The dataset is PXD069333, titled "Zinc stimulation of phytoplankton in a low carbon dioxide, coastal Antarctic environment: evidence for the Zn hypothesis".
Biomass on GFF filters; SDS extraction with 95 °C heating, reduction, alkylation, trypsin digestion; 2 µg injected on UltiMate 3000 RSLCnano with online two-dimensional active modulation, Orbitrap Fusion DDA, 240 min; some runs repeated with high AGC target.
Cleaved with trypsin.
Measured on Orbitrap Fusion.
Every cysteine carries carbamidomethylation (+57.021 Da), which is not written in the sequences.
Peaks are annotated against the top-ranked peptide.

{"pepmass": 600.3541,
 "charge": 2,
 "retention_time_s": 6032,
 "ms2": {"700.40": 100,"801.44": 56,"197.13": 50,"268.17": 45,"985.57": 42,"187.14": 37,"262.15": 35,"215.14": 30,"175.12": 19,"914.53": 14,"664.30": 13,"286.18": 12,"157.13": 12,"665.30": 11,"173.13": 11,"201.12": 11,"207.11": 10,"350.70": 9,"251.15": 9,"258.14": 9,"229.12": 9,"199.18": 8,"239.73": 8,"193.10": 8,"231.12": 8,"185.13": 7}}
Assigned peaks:
- int(AL-CO), 157.13
- int(IS-CO), 173.13
- y1+, 175.12
- int(AL), 185.13
- a2+, 187.14
- b2-H2O+, 197.13
- int(IS), 201.12
- b2+, 215.14
- int(EV), 229.12
- y2+, 262.15
- b3-H2O+, 268.17
- b3+, 286.18
- y6++, 350.70
- y6+, 700.40
- y7+, 801.44
- y8+, 914.53
- y9+, 985.57
First choice: LTALTPEVISR (very high)
Mods: none
Molecular formula: C53H94N14O17
Mass error: +1.3 ppm
Share of listed intensity explained: 86%
Bonds covered: 6 of 10
Stretches of unproven order: L1-T2, P6-I9